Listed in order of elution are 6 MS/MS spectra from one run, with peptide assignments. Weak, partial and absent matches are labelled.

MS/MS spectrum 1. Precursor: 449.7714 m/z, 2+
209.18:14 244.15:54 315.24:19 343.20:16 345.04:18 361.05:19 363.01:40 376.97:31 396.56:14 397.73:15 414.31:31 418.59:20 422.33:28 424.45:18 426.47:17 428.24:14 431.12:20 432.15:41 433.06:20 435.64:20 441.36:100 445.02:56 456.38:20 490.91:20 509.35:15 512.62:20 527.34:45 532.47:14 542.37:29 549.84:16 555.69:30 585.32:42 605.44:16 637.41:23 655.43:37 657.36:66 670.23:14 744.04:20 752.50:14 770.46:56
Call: QLDGLPKK (confidence 90%)
Identified fragments:
376.97 → b7++ or y7-H2O++
414.31 → b4
509.35 → b5-H2O
527.34 → b5
542.37 → y5
657.36 → y6
752.50 → b7 or y7-H2O
770.46 → y7

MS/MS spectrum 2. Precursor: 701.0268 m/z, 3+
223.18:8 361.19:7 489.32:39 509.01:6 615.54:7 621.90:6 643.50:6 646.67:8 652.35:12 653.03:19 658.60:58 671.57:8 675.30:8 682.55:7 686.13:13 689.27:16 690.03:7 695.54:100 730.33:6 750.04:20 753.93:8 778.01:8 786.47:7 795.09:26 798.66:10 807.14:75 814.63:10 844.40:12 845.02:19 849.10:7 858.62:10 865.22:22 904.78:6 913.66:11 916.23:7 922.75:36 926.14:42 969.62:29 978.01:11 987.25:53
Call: no peptide assigned

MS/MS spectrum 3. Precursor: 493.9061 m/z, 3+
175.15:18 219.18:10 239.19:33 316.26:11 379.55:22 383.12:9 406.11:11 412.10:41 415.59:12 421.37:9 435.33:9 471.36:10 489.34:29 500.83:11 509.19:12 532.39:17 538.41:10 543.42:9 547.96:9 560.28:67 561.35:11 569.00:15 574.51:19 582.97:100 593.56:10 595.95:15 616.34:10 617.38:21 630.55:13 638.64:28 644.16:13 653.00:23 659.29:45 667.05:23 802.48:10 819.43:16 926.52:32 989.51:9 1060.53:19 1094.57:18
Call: unidentified

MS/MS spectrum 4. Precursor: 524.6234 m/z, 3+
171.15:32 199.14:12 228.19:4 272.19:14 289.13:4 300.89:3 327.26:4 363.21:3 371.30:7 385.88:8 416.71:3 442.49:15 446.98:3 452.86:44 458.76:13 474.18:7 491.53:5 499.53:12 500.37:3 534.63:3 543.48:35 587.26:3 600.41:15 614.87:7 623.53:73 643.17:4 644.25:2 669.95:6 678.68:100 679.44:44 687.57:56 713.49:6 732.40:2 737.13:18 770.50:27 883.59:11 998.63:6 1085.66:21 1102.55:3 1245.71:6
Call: no peptide assigned

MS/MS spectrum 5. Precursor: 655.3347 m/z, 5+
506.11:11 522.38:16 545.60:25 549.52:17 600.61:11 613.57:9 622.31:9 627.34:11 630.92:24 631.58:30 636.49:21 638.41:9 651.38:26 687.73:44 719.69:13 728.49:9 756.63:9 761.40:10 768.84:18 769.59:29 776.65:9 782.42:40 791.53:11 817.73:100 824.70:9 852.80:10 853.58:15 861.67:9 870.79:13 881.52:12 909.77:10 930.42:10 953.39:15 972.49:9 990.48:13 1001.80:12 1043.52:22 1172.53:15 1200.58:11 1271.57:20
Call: C[Carbamidomethyl]SAEDKPTTPIAPSLAPYLYSGSHLPRTSR (confidence 90%)
Identified fragments:
549.52 → y10++
630.92 → y11++
636.49 → b12++
687.73 → y12++
728.49 → b14++
817.73 → y14++
852.80 → y15++
861.67 → y24+++
909.77 → y16++
953.39 → y8 or y17++
972.49 → b9-H2O
990.48 → b9
1001.80 → y18++
1172.53 → a11
1200.58 → b11
1271.57 → b12

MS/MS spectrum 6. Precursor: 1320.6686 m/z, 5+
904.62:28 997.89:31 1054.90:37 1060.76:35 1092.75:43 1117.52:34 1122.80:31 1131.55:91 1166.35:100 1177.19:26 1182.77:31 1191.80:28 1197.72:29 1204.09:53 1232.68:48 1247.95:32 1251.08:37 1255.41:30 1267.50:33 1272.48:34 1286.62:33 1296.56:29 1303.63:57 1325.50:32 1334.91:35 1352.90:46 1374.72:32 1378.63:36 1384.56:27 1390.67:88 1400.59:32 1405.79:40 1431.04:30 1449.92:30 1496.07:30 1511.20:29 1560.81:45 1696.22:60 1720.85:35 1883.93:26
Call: no confident match

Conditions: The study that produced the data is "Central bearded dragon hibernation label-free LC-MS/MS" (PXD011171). The biological material was derived from Pogona vitticeps. The study profiles transcriptome and proteome changes across the hibernation season in a reptile, the central bearded dragon. Brain, heart and skeletal muscle were taken from three male animals per time point; proteomics compared late hibernation with 2 months post-arousal using label-free quantification. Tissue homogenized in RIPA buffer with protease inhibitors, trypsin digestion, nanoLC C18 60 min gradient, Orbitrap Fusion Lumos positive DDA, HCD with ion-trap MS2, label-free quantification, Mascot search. Cleaved with trypsin. Spectrometer: Orbitrap Fusion Lumos. MS2 resolution: low (0.5 m/z tolerance).